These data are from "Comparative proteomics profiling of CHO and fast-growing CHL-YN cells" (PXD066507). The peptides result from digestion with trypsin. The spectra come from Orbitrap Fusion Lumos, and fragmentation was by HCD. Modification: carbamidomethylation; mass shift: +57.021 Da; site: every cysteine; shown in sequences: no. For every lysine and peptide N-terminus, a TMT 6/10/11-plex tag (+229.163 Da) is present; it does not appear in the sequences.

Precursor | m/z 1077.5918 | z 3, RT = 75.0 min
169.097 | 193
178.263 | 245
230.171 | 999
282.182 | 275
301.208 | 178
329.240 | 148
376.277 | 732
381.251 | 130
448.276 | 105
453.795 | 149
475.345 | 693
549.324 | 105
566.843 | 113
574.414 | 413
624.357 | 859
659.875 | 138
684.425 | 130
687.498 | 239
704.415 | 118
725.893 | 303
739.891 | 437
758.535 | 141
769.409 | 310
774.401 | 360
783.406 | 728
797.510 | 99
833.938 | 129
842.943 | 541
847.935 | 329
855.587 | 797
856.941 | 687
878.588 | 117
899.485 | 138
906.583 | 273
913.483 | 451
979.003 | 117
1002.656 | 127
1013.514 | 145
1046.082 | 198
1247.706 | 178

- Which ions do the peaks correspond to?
  m/z 376.277: y1+ +K
m/z 475.345: y2+ +V
m/z 574.414: y3+ +V
m/z 687.498: y4+ +L
m/z 758.535: y5+ +A
m/z 855.587: y6+ +P
m/z 1002.656: y7+ +F
m/z 301.208: b1+ +A
m/z 448.276: b2+ +F
m/z 549.324: b3+ +T
m/z 906.583: b4+ +K
m/z 453.795: b4++
m/z 566.843: b6++ +PE
m/z 1247.706: b7+ +D
m/z 624.357: b7++
m/z 659.875: b8++ +A
m/z 739.891: b9++ +C
m/z 783.406: b10++ +S
m/z 856.941: b11++ +F
m/z 913.483: b12++ +I
m/z 979.003: b13++ +M
m/z 774.401: b10-H2O++
m/z 847.935: b11-H2O++
m/z 1013.514: b14-H2O++
m/z 878.588: a4+
m/z 169.097: int. PA
m/z 282.182: int. PAL
m/z 381.251: int. PALV
m/z 230.171: cleaved tag

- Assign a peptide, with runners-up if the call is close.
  {"AFTKPEDACSFIMSANFPALVVK": "very high, 99%"}

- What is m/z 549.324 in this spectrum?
  m/z 549.324 = b3+; the first 3 residues (AFT), charge 1+.

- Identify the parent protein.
  Trifunctional purine biosynthetic protein adenosine-3 (Gart, G3GT56), residues 126 to 148; number of other genes with the same peptide: 1.